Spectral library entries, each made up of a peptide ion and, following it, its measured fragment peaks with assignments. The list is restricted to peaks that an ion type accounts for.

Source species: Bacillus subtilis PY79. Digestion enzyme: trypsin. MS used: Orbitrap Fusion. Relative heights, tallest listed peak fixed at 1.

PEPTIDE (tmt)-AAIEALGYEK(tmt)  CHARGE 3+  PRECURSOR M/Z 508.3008
x:102.055, I:0.035, assignment:Imm-E;
x:136.076, I:0.332, assignment:Imm-Y;
x:157.134, I:0.017, assignment:int AI-CO;
x:185.129, I:0.011, assignment:int AI;
x:193.098, I:0.145, assignment:int GY-CO;
x:221.093, I:0.018, assignment:int GY;
x:230.171, I:0.168, assignment:whole tag;
x:265.119, I:0.028, assignment:int YE-CO;
x:273.213, I:0.022, assignment:a1+;
x:293.114, I:0.011, assignment:int YE;
x:301.208, I:0.078, assignment:b1+;
x:344.251, I:0.036, assignment:a2+;
x:372.246, I:0.247, assignment:b2+;
x:376.277, I:0.398, assignment:y1+;
x:457.335, I:0.064, assignment:a3+;
x:485.330, I:0.317, assignment:b3+;
x:487.309, I:0.118, assignment:y2-H2O+;
x:505.320, I:0.500, assignment:y2+;
x:586.378, I:0.099, assignment:a4+;
x:614.373, I:1.000, assignment:b4+;
x:657.415, I:0.088, assignment:a5+;
x:667.399, I:0.024, assignment:b5-H2O+;
x:668.384, I:0.176, assignment:y3+;
x:685.410, I:0.752, assignment:b5+;
x:707.395, I:0.018, assignment:y4-H2O+;
x:725.405, I:0.455, assignment:y4+;
x:770.499, I:0.027, assignment:a6+;
x:798.495, I:0.090, assignment:b6+;
x:838.490, I:0.032, assignment:y5+;
x:855.516, I:0.169, assignment:b7+
Conf.: 99%

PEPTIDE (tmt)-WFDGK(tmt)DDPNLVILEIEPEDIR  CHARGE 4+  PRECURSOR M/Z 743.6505
x:120.081, I:0.018, assignment:Imm-F;
x:175.119, I:0.057, assignment:y1+;
x:199.181, I:0.021, assignment:int IL-CO;
x:212.104, I:0.037, assignment:int PN;
x:215.140, I:0.035, assignment:int LE-CO;
x:227.176, I:0.014, assignment:int IL;
x:230.171, I:0.077, assignment:whole tag;
x:243.135, I:0.038, assignment:int LE;
x:271.177, I:0.014, assignment:y2-NH3+;
x:288.204, I:0.281, assignment:y2+;
x:325.188, I:0.013, assignment:int PNL;
x:342.131, I:0.043, assignment:int PED;
x:403.231, I:0.024, assignment:y3+;
x:416.251, I:0.042, assignment:b1+;
x:535.325, I:0.016, assignment:a2+;
x:563.320, I:0.034, assignment:b2+;
x:612.301, I:0.030, assignment:y5-NH3+;
x:629.327, I:0.269, assignment:y5+;
x:645.343, I:0.047, assignment:int DGK(tmt)D;
x:678.347, I:0.151, assignment:b3+;
x:740.360, I:0.024, assignment:y6-H2O+;
x:758.371, I:0.104, assignment:y6+;
x:871.454, I:0.132, assignment:y7+;
x:982.487, I:0.033, assignment:y8-H2O+;
x:1000.497, I:0.120, assignment:y8+;
x:1092.627, I:0.028, assignment:b5+;
x:1113.580, I:0.125, assignment:y9+;
x:1207.654, I:0.168, assignment:b6+;
x:1226.665, I:0.078, assignment:y10+;
x:1276.677, I:0.030, assignment:b18-NH3++;
x:1304.671, I:0.055, assignment:b7-H2O+;
x:1322.681, I:1.000, assignment:b7+;
x:1419.737, I:0.044, assignment:b8+;
x:1505.783, I:0.112, assignment:a9+;
x:1533.778, I:0.935, assignment:b9+;
x:1618.867, I:0.301, assignment:a10+;
x:1646.862, I:0.653, assignment:b10+;
x:1717.931, I:0.068, assignment:a11+;
x:1727.905, I:0.017, assignment:b11-H2O+;
x:1745.931, I:0.348, assignment:b11+;
x:1859.012, I:0.091, assignment:b12+;
x:1972.099, I:0.017, assignment:b13+;
x:2101.131, I:0.017, assignment:b14+
Conf.: 99%

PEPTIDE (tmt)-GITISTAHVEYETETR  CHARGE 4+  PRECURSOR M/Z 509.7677
x:102.055, I:0.097, assignment:Imm-E;
x:110.072, I:0.669, assignment:Imm-H;
x:136.076, I:0.225, assignment:Imm-Y;
x:158.093, I:0.087, assignment:y1-NH3+;
x:175.120, I:0.223, assignment:y1+;
x:230.171, I:0.205, assignment:whole tag;
x:259.141, I:0.120, assignment:y2-NH3+;
x:276.168, I:0.613, assignment:y2+;
x:405.211, I:0.162, assignment:y3+;
x:506.259, I:0.503, assignment:y4+;
x:617.292, I:0.138, assignment:y5-H2O+;
x:635.302, I:0.225, assignment:y5+;
x:780.355, I:0.098, assignment:y6-H2O+;
x:798.366, I:0.629, assignment:y6+;
x:873.528, I:0.083, assignment:b7+;
x:909.398, I:0.372, assignment:y7-H2O+;
x:927.409, I:1.000, assignment:y7+;
x:982.590, I:0.164, assignment:a8+;
x:992.574, I:0.110, assignment:b8-H2O+;
x:1008.467, I:0.114, assignment:y8-H2O+;
x:1010.587, I:0.242, assignment:b8+;
x:1026.478, I:0.644, assignment:y8+;
x:1163.536, I:0.180, assignment:y9+;
x:1238.699, I:0.133, assignment:b10+
Conf.: 99%

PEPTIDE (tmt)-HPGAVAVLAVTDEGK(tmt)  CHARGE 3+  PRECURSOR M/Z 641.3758
x:110.072, I:0.022, assignment:Imm-H;
x:143.118, I:0.014, assignment:int AV-CO;
x:171.113, I:0.012, assignment:int AV;
x:217.083, I:0.018, assignment:int TD;
x:226.119, I:0.012, assignment:int PGA;
x:230.171, I:0.148, assignment:whole tag;
x:284.198, I:0.011, assignment:int AVL;
x:325.188, I:0.012, assignment:int PGAV;
x:339.236, I:0.016, assignment:a1+;
x:376.277, I:0.076, assignment:y1+;
x:396.226, I:0.027, assignment:int PGAVA;
x:433.299, I:0.171, assignment:y2+;
x:495.295, I:0.010, assignment:int PGAVAV;
x:521.306, I:0.074, assignment:b3+;
x:544.333, I:0.042, assignment:y3-H2O+;
x:562.342, I:0.145, assignment:y3+;
x:564.348, I:0.033, assignment:a4+;
x:592.343, I:0.329, assignment:b4+;
x:663.417, I:0.153, assignment:a5+;
x:677.370, I:0.134, assignment:y4+;
x:691.412, I:0.489, assignment:b5+;
x:760.407, I:0.013, assignment:y5-H2O+;
x:762.449, I:1.000, assignment:b6+;
x:778.418, I:0.212, assignment:y5+;
x:833.523, I:0.081, assignment:a7+;
x:859.477, I:0.020, assignment:y6-H2O+;
x:861.518, I:0.441, assignment:b7+;
x:877.486, I:0.082, assignment:y6+;
x:930.511, I:0.013, assignment:y7-H2O+;
x:948.524, I:0.065, assignment:y7+;
x:974.602, I:0.089, assignment:b8+;
x:1045.640, I:0.043, assignment:b9+;
x:1061.609, I:0.024, assignment:y8+;
x:1313.766, I:0.021, assignment:y11-NH3+
Conf.: 99%

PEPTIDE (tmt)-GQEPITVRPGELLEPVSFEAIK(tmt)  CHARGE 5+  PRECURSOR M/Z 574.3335
x:102.055, I:0.104, assignment:Imm-E;
x:120.081, I:0.487, assignment:Imm-F;
x:169.134, I:0.109, assignment:int PV-CO;
x:197.129, I:0.069, assignment:int PV;
x:215.140, I:0.074, assignment:int IT;
x:230.171, I:0.417, assignment:whole tag;
x:266.151, I:0.098, assignment:int PVS-H2O;
x:284.162, I:0.061, assignment:int PVS;
x:376.277, I:1.000, assignment:y1+;
x:415.252, I:0.118, assignment:b2+;
x:489.362, I:0.310, assignment:y2+;
x:516.300, I:0.080, assignment:a3+;
x:544.295, I:0.327, assignment:b3+;
x:560.399, I:0.217, assignment:y3+;
x:689.442, I:0.099, assignment:y4+;
x:923.538, I:0.113, assignment:y6+;
x:1365.774, I:0.101, assignment:a11+;
x:1393.768, I:0.492, assignment:b11+;
x:1478.858, I:0.148, assignment:a12+;
x:1488.841, I:0.047, assignment:b12-H2O+;
x:1506.853, I:0.397, assignment:b12+;
x:1591.942, I:0.223, assignment:a13+;
x:1619.939, I:0.299, assignment:b13+;
x:1720.984, I:0.258, assignment:a14+;
x:1748.979, I:0.733, assignment:b14+;
x:2014.123, I:0.134, assignment:b17-H2O+
Conf.: 99%